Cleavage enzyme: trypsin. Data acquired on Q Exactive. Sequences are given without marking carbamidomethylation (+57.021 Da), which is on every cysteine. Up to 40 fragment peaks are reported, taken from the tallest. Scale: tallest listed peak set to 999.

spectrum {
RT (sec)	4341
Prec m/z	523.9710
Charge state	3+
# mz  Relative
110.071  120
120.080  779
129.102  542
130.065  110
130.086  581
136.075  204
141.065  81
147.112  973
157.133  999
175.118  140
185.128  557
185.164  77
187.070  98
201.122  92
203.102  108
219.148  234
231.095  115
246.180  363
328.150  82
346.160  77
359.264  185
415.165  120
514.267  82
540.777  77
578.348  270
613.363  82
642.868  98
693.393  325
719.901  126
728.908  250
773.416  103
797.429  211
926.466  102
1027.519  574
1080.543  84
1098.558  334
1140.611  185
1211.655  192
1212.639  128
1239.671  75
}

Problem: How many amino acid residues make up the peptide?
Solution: Residues: 14.

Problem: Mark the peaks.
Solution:
y1-H2O	129.102
y1-NH3	130.086
y1	147.112
a2	157.133
b2	185.128
int. AD	187.070
int. TE-CO	203.102
int. TE	231.095
y2	246.180
y3	359.264
int. PMAD	415.165
y10(2+)	578.348
y11(2+)	642.868
y12(2+)	693.393
y13-H2O(2+)	719.901
y13(2+)	728.908
y7	773.416

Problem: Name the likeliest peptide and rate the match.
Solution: LATELRLPMADLVK, secure

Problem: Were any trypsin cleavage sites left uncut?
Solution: The enzyme failed to cut after R6, giving a count of 1.